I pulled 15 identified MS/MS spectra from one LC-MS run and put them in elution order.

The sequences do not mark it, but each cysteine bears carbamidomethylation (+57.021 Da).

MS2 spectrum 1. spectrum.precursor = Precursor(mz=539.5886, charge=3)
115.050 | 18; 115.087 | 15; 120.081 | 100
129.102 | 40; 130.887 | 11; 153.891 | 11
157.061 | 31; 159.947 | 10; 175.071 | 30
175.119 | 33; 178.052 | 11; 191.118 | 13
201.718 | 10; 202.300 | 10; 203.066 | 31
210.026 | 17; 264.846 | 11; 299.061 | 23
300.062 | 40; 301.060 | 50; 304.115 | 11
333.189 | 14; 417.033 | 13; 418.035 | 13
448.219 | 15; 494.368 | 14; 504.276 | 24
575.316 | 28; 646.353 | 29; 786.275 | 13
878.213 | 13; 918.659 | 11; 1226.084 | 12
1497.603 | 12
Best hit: SDTLLHTAQDSDASR, high
Modifications: none
Elemental formula: C64H105N21O28
Precursor error: +0.1 ppm
Intensity explained: 18%
From protein: Uncharacterized protein (LtaPh_2102900, A0A640KF83)
Taxon: Leishmania tarentolae
Precursor neutral mass: 1615.744 Da
Fragment matches:
175.119 → y1
333.189 → y3
448.219 → y4
203.066 → b2
304.115 → b3
175.071 → a2

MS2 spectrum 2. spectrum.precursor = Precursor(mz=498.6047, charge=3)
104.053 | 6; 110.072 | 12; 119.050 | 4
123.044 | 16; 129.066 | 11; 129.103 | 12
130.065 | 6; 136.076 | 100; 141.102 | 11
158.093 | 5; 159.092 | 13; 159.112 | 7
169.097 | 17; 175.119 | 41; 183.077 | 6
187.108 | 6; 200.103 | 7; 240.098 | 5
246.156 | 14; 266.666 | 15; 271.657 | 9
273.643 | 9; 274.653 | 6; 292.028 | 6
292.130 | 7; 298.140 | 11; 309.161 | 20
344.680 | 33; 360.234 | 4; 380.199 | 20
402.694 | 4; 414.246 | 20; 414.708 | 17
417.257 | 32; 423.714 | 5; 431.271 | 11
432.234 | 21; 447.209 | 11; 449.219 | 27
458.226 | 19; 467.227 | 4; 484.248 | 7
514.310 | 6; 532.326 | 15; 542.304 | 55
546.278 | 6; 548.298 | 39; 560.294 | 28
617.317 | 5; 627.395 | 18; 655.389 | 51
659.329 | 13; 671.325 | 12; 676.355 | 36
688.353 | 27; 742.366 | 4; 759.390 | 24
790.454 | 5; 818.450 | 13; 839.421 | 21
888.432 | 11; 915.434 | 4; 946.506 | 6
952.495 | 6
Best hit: RGSLQLYQMGGKR, very high
Modifications: none
Elemental formula: C63H108N22O18S
Precursor error: -0.7 ppm
Intensity explained: 49%
From protein: LIM zinc-binding domain-containing protein (LtaPh_1911800, A0A640KE94)
Taxon: Leishmania tarentolae
Precursor neutral mass: 1492.792 Da
Fragment matches:
175.119 → y1
360.234 → y3
417.257 → y4
548.298 → y5
274.653 → y5^2
676.355 → y6
839.421 → y7
952.495 → y8
414.246 → b4
542.304 → b5
271.657 → b5^2
655.389 → b6
818.450 → b7
946.506 → b8
158.093 → y1-17
659.329 → y6-17
514.310 → a5
627.395 → a6
790.454 → a7
292.130 → int(YQ)
104.053 → Imm-M
136.076 → Imm-Y

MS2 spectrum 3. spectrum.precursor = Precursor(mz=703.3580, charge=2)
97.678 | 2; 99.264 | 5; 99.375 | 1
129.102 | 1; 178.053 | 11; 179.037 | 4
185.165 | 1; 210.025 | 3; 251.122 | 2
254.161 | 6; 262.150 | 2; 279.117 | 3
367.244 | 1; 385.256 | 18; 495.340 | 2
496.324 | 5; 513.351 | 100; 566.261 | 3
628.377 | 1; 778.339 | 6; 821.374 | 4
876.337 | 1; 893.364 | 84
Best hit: MFMRPDDPRLK, high
Modifications: none
Elemental formula: C61H100N18O16S2
Precursor error: +0.6 ppm
Intensity explained: 81%
From protein: Kinteoplast poly(A) polymerase complex 1 subunit (LtaPh_3228700, A0A640KPE5)
Taxon: Leishmania tarentolae
Precursor neutral mass: 1404.701 Da
Fragment matches:
513.351 → y4
628.377 → y5
279.117 → b2
566.261 → b4
778.339 → b6
893.364 → b7
129.102 → y1-18
495.340 → y4-18
496.324 → y4-17
876.337 → b7-17
251.122 → a2
254.161 → int(RP)
367.244 → int(PRL)

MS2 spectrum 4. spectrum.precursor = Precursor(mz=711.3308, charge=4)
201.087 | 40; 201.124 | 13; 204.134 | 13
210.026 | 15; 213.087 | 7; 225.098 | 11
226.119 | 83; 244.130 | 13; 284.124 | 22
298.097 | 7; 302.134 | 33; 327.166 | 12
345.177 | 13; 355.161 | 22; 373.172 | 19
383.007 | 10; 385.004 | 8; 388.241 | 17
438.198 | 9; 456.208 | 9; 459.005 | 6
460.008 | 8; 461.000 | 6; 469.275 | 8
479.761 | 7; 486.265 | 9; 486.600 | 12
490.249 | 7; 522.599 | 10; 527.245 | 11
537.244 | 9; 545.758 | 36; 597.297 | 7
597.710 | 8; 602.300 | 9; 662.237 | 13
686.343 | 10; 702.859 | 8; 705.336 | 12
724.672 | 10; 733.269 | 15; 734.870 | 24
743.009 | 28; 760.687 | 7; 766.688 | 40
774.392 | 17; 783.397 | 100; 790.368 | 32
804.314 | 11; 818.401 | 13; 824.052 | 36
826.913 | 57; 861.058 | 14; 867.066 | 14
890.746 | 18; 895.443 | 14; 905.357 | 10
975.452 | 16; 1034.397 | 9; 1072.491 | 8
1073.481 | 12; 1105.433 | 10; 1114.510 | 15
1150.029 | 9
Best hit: ATAETAAGGYCHSPPPALPTATGCDGRR, very high
Modifications: only the fixed ones
Elemental formula: C117H184N38O41S2
Precursor error: +0.6 ppm
Intensity explained: 74%
Precursor neutral mass: 2841.294 Da
Fragment matches:
388.241 → y3
545.758 → y10^2
602.300 → y11^2
686.343 → y13^2
734.870 → y14^2
490.249 → y14^3
783.397 → y15^2
522.599 → y15^3
826.913 → y16^2
895.443 → y17^2
597.297 → y17^3
975.452 → y18^2
743.009 → y21^3
766.688 → y22^3
790.368 → y23^3
824.052 → y24^3
867.066 → y25^3
890.746 → y26^3
244.130 → b3
373.172 → b4
438.198 → y8-17^2
1072.491 → y10-18
1073.481 → y10-17
537.244 → y10-17^2
774.392 → y15-18^2
818.401 → y16-17^2
226.119 → b3-18
355.161 → b4-18
456.208 → b5-18
527.245 → b6-18
345.177 → a4
201.087 → int(AE)
225.098 → int(HS)
284.124 → int(TAE-18)
298.097 → int(CH)
302.134 → int(TAE)

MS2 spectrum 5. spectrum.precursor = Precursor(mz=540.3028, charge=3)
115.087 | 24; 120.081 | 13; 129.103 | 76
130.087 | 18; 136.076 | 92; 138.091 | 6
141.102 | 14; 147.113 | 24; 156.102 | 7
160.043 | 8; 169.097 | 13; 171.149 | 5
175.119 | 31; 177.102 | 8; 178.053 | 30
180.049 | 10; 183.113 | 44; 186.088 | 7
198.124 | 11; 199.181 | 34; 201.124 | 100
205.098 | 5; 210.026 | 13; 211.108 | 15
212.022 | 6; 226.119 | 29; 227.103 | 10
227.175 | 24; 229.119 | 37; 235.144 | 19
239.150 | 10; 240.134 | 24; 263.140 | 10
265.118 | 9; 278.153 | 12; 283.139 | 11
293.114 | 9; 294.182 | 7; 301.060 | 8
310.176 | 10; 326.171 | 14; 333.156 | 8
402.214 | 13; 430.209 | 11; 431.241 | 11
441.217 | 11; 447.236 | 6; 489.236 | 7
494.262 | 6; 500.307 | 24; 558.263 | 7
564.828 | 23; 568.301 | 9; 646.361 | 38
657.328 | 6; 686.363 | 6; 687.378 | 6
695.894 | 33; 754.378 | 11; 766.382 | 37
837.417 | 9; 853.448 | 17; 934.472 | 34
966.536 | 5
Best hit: EVVYEGQLKELRR, high
Modifications: none
Elemental formula: C71H119N21O22
Precursor error: +1.7 ppm
Intensity explained: 35%
From protein: Translation initiation factor IF-2, chloroplastic (LtaPh_2211900, A0A640KHR1)
Taxon: Leishmania tarentolae
Precursor neutral mass: 1617.887 Da
Fragment matches:
175.119 → y1
500.307 → y8^2
564.828 → y9^2
646.361 → y10^2
431.241 → y10^3
695.894 → y11^2
229.119 → b2
687.378 → y11-17^2
211.108 → b2-18
310.176 → b3-18
201.124 → a2
136.076 → Imm-Y

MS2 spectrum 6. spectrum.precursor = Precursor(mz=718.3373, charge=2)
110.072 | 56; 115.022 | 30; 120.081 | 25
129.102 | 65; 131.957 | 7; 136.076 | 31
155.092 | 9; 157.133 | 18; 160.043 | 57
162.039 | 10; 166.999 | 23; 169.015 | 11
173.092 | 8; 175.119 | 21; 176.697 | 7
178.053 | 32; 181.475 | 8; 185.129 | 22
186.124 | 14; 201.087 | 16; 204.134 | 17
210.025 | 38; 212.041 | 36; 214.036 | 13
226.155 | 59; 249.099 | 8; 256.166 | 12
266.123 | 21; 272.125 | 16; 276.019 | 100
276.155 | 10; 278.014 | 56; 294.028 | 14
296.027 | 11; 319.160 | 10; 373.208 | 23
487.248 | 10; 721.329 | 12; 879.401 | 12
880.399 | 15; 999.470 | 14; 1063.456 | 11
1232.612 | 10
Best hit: HQM(ox)EFLFNPKE, high
Modifications: oxidation on M3
Elemental formula: C65H94N16O19S
Precursor error: -0.1 ppm
Intensity explained: 16%
From protein: LIM zinc-binding domain-containing protein (LtaPh_3003400, A0A640KMA2)
Taxon: Leishmania tarentolae
Precursor neutral mass: 1434.660 Da
Fragment matches:
276.155 → y2
373.208 → y3
487.248 → y4
266.123 → b2
1063.456 → b8
249.099 → b2-17
110.072 → Imm-H
120.081 → Imm-F

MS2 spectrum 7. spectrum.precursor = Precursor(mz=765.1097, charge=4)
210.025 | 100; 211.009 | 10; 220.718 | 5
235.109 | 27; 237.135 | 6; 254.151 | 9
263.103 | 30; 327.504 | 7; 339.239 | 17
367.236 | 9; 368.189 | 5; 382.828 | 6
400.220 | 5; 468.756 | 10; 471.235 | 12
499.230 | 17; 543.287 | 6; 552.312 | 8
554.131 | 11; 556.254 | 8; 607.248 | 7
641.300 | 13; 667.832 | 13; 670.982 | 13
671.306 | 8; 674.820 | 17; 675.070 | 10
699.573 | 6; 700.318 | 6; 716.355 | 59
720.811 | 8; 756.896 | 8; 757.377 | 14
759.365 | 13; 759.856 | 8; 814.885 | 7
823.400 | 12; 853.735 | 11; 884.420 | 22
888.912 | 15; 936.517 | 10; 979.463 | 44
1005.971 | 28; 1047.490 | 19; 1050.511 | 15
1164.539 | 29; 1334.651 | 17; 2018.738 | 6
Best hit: DFVHGGSIAYPHMQGSGGAHDSYAAAAARR, high
Modifications: none
Elemental formula: C131H193N43O41S
Precursor error: +1.2 ppm
Intensity explained: 38%
From protein: Uncharacterized protein (LtaPh_2719700, A0A640KKQ5)
Taxon: Leishmania tarentolae
Precursor neutral mass: 3056.410 Da
Fragment matches:
468.756 → y9^2
759.365 → y16^2
823.400 → y17^2
888.912 → y18^2
1005.971 → y20^2
670.982 → y20^3
853.735 → y26^3
674.820 → y27^4
263.103 → b2
499.230 → b4
556.254 → b5
884.420 → b9
1047.490 → b10
641.300 → b12^2
814.885 → y17-17^2
235.109 → a2
471.235 → a4
675.070 → y27^4 M+1

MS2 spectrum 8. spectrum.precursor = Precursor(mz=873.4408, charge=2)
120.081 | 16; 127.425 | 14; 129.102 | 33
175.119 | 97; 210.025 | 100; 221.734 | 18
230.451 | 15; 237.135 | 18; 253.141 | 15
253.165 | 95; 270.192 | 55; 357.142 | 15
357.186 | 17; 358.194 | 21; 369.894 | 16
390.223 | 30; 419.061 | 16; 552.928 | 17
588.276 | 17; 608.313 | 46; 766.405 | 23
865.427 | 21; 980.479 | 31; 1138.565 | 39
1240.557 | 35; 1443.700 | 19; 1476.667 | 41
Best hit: LRHVMETAAESFAQR, high
Modifications: none
Elemental formula: C74H120N24O23S
Precursor error: -0.5 ppm
Intensity explained: 59%
From protein: Dnaj-like protein (LtaPh_3011400, A0A640KMY6)
Taxon: Leishmania tarentolae
Precursor neutral mass: 1744.867 Da
Fragment matches:
175.119 → y1
608.313 → y5
980.479 → y9
1240.557 → y11
270.192 → b2
766.405 → b6
1138.565 → b10
1443.700 → b13
357.186 → y3-17
253.165 → b2-17
390.223 → b3-17
237.135 → int(HV)
120.081 → Imm-F

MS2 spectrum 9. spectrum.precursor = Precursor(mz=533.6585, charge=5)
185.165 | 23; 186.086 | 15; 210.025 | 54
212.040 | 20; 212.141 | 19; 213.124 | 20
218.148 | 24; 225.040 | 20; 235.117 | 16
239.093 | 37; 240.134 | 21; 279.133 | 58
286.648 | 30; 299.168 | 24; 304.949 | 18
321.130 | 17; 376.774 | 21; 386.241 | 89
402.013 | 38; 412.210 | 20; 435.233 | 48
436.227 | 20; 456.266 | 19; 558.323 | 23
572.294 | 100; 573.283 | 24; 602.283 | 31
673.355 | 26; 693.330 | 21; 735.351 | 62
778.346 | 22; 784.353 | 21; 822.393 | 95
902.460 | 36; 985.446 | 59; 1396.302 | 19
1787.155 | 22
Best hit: ATKYIHGMPHNMGQLYSYHRPY, high
Modifications: none
Elemental formula: C121H174N34O31S2
Precursor error: +1.3 ppm
Intensity explained: 41%
From protein: Dnaj-like protein (LtaPh_3011400, A0A640KMY6)
Taxon: Leishmania tarentolae
Precursor neutral mass: 2663.256 Da
Fragment matches:
279.133 → y2
435.233 → y3
572.294 → y4
286.648 → y4^2
735.351 → y5
822.393 → y6
985.446 → y7
902.460 → b8
299.168 → int(GQL)

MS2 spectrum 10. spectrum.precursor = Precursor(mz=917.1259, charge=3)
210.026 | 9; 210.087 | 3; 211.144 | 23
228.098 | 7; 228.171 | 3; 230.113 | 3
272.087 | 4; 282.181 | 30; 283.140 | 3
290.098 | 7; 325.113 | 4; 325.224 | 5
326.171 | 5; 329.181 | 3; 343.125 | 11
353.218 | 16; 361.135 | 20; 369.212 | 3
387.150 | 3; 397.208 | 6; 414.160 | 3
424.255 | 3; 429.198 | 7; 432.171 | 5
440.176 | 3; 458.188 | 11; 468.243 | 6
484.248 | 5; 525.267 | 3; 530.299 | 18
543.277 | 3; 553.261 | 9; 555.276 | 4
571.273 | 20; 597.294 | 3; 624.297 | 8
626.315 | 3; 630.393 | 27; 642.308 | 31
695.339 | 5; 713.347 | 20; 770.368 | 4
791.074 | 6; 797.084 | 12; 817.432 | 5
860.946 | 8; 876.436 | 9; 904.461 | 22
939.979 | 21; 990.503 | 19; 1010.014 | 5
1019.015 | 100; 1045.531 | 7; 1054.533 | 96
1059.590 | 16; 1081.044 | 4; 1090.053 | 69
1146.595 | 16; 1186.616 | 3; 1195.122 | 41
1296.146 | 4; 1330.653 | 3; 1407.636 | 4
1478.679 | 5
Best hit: ASSDPLAAGTASSSTGTLDSRADTLLQR, high
Modifications: none
Elemental formula: C111H189N35O46
Precursor error: +1.2 ppm
Intensity explained: 87%
From protein: Uncharacterized protein (LtaPh_1503300, A0A640KHI2)
Taxon: Leishmania tarentolae
Precursor neutral mass: 2748.356 Da
Fragment matches:
630.393 → y5
1059.590 → y9
530.299 → y9^2
817.432 → y15^2
860.946 → y16^2
904.461 → y17^2
939.979 → y18^2
990.503 → y19^2
1019.015 → y20^2
1054.533 → y21^2
1090.053 → y22^2
1146.595 → y23^2
1195.122 → y24^2
1296.146 → y26^2
361.135 → b4
458.188 → b5
571.273 → b6
642.308 → b7
713.347 → b8
770.368 → b9
1010.014 → y20-18^2
1045.531 → y21-18^2
1081.044 → y22-18^2
1186.616 → y24-17^2
1330.653 → y27-18^2
228.098 → b3-18
343.125 → b4-18
440.176 → b5-18
553.261 → b6-18
624.297 → b7-18
695.339 → b8-18
543.277 → a6
211.144 → int(PL)
230.113 → int(AGT)
272.087 → int(SSD-18)
282.181 → int(PLA)
290.098 → int(SSD)
326.171 → int(DPL)
353.218 → int(PLAA)
387.150 → int(SSDP)
397.208 → int(DPLA)

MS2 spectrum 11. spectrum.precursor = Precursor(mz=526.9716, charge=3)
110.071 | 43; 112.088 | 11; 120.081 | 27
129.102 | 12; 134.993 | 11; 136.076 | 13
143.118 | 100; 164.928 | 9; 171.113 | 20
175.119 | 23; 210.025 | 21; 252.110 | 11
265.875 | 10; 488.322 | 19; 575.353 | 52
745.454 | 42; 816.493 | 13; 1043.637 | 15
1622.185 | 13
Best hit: AVVEHNLAGLSSLLR, very high
Modifications: none
Elemental formula: C69H119N21O21
Precursor error: +2.5 ppm
Intensity explained: 75%
From protein: Uncharacterized protein (LtaPh_0304900, A0A640KCT2)
Taxon: Leishmania tarentolae
Precursor neutral mass: 1577.893 Da
Fragment matches:
175.119 → y1
488.322 → y4
575.353 → y5
745.454 → y7
816.493 → y8
1043.637 → y10
171.113 → b2
143.118 → a2
252.110 → int(HN)
110.071 → Imm-H
112.088 → Imm-R-17

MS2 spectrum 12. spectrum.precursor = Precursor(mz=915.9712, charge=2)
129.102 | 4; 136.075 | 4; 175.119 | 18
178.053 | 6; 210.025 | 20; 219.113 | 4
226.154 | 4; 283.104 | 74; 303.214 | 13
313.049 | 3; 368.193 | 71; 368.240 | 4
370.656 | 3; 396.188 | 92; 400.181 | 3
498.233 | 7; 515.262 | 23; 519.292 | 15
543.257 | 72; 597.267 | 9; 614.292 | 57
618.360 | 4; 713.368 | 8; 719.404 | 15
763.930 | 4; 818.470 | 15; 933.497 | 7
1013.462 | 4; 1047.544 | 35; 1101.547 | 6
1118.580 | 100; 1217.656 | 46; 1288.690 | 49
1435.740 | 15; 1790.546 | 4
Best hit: (pyro)-QGNLFAVANDVTVSEKR, very high
Modifications: cyclisation to pyroglutamate on the N-terminus
Elemental formula: C79H127N23O27
Precursor error: +0.4 ppm
Intensity explained: 92%
From protein: Ribosomal protein S8 (LtaPh_1808100, A0A640KDX6)
Taxon: Leishmania tarentolae
Precursor neutral mass: 1829.928 Da
Fragment matches:
175.119 → y1
303.214 → y2
519.292 → y4
618.360 → y5
719.404 → y6
818.470 → y7
933.497 → y8
1047.544 → y9
1118.580 → y10
1217.656 → y11
1288.690 → y12
1435.740 → y13
283.104 → b3
396.188 → b4
543.257 → b5
614.292 → b6
713.368 → b7
1013.462 → b10
515.262 → y9-18^2
1101.547 → y10-17
597.267 → b6-17
368.193 → a4
219.113 → int(FA)
400.181 → int(VAND)

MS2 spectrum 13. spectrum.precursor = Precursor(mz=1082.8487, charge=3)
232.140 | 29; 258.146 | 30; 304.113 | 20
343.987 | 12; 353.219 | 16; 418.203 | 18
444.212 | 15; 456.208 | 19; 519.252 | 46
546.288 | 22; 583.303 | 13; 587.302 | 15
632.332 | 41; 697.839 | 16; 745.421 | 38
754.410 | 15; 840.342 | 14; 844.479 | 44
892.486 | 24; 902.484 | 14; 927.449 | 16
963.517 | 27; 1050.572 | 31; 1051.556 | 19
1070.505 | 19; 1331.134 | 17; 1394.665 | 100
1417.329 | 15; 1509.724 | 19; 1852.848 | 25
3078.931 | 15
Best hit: AVSESIMENLEKYDKDPSCSAFIITGEGR, high
Modifications: only the fixed ones
Elemental formula: C138H220N36O50S2
Precursor error: +0.7 ppm
Intensity explained: 65%
From protein: Enoyl-coA hydratase/isomerase-like protein (LtaPh_2924700, A0A640KM12)
Taxon: Leishmania tarentolae
Precursor neutral mass: 3245.524 Da
Fragment matches:
232.140 → y2
418.203 → y4
519.252 → y5
632.332 → y6
745.421 → y7
892.486 → y8
963.517 → y9
1050.572 → y10
1394.665 → y13
697.839 → y13^2
1509.724 → y14
258.146 → b3
587.302 → b6
1852.848 → b16
456.208 → b5-18
304.113 → int(SES)

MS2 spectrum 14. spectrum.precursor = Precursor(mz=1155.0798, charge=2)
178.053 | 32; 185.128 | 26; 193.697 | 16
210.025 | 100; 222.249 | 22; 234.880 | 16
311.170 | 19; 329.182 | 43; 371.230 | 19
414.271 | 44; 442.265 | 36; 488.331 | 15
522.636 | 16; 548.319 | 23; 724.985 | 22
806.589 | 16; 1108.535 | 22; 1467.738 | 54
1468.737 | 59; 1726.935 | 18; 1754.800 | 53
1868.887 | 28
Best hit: ALSGIIGDDPVYFYYSPYIR, high
Modifications: none
Elemental formula: C111H157N23O31
Precursor error: +1.5 ppm
Intensity explained: 54%
From protein: Phosphoglycerate mutase, putative (LtaPh_3323100, A0A640KS77)
Taxon: Leishmania tarentolae
Precursor neutral mass: 2308.145 Da
Fragment matches:
548.319 → y4
1467.738 → y11
1754.800 → y14
185.128 → b2
329.182 → b4
442.265 → b5
311.170 → b4-18
414.271 → a5
371.230 → int(LSGI)
1468.737 → y11 M+1

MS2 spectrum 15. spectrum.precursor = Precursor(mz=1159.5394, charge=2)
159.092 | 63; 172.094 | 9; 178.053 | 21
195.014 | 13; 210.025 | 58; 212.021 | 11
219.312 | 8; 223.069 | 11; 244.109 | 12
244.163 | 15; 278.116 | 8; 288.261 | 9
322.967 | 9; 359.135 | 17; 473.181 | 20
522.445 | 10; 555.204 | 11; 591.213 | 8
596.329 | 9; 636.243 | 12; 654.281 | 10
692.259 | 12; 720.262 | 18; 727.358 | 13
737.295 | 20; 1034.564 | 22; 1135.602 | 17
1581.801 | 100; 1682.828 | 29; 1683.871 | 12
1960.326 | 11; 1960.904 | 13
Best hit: DGWNYTPSFDTPQWSYLLK, high
Modifications: none
Elemental formula: C110H148N24O32
Precursor error: -2.1 ppm
Intensity explained: 55%
From protein: Uncharacterized protein (LtaPh_3007200, A0A640KLP6)
Taxon: Leishmania tarentolae
Precursor neutral mass: 2317.064 Da
Fragment matches:
1034.564 → y8
1135.602 → y9
1581.801 → y13
1682.828 → y14
359.135 → b3
473.181 → b4
636.243 → b5
737.295 → b6
720.262 → b6-17
244.109 → int(GW)
278.116 → int(NY)
159.092 → Imm-W

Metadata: The study covers Leishmania tarentolae and Trypanosoma cruzi cruzi. Digest: trypsin. How were the spectra acquired? On Q Exactive, using HCD.